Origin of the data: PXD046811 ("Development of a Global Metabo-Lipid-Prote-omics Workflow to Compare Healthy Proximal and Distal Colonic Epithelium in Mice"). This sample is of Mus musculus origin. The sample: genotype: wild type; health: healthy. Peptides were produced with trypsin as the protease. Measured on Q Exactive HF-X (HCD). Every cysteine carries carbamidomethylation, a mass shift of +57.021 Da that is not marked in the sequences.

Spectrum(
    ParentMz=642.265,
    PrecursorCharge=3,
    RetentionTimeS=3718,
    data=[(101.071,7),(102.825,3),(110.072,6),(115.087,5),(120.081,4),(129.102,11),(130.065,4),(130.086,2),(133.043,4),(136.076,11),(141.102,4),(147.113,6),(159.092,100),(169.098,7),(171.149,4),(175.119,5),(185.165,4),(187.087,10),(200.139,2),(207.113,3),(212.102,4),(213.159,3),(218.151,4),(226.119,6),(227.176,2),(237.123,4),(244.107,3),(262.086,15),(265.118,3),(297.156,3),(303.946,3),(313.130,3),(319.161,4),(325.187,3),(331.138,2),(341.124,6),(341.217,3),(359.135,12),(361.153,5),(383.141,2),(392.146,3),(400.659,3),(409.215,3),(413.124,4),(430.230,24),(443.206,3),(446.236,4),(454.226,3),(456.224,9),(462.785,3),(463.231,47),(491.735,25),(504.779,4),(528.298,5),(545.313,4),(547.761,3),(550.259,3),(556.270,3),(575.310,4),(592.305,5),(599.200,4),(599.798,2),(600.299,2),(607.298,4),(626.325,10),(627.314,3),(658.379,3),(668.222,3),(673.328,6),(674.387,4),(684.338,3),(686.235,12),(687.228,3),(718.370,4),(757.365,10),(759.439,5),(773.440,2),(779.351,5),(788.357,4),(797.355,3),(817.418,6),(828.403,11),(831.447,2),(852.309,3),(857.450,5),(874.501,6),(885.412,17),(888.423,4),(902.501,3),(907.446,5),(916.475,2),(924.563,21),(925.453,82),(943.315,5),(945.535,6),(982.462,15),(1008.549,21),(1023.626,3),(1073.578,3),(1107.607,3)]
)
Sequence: CDHWSPCPPDTYAYR
Certainty: confident
Modifications: only the fixed ones | Intensity explained: 30% | Cleavages seen: 10 of 14 | Protein: Protein FAM3B (Fam3b, Q9D309) | Location: 63-77 | Taxon: Mus musculus
Matched peaks:
Imm-W: 159.092
y8 2+: 491.735
y7: 885.412
y8: 982.462
b5: 686.235
Imm-Y: 136.076
y5: 673.328
Imm-H: 110.072
b7: 943.315
y1: 175.119
b3: 413.124
a1: 133.043
b4: 599.200
y6: 788.357
y3: 409.215
y7 2+: 443.206
b5-H2O: 668.222
b6 2+: 392.146
b6-H2O 2+: 383.141
Probably mixed in: DGWPAMGIHGDK [z=2] - y1 147.113, y3 319.161, b3 359.135, y6 626.325, y7 757.365, y8 828.403, y9 925.453